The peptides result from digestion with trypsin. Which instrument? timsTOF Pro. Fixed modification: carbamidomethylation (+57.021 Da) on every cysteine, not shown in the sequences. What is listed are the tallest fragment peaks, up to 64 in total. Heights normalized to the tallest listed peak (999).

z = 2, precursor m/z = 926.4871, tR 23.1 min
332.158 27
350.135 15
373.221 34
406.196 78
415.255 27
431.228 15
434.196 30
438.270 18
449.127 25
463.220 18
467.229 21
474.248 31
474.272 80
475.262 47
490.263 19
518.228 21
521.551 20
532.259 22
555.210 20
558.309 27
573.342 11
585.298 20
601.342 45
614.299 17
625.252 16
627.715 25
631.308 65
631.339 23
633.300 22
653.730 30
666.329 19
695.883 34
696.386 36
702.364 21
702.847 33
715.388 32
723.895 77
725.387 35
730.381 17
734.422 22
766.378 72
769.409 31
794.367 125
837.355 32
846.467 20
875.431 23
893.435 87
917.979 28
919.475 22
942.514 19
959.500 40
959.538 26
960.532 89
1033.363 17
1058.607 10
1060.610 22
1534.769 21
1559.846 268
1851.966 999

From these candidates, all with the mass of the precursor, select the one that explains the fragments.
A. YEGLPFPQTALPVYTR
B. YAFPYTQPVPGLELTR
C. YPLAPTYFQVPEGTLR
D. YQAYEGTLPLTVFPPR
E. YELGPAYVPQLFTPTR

YELGPAYVPQLFTPTR, choice E. For the b and y ions, the match counts are 3 for A, 0 for B, 0 for C, 0 for D and 12 for E.

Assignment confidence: firm, 99%
What each peak is: 373.221 -> y3, 406.196 -> b3, 431.228 -> int PAYV, 438.270 -> int VPQL, 463.220 -> b4, 474.272 -> y4, 631.308 -> b6, 715.388 -> y13-NH3++, 723.895 -> y13++, 734.422 -> y6, 766.378 -> a7, 794.367 -> b7, 875.431 -> b8-H2O, 893.435 -> b8, 917.979 -> parent-NH3++, 942.514 -> y8-NH3, 959.538 -> y8, 1058.607 -> y9, 1559.846 -> y14, 1851.966 -> parent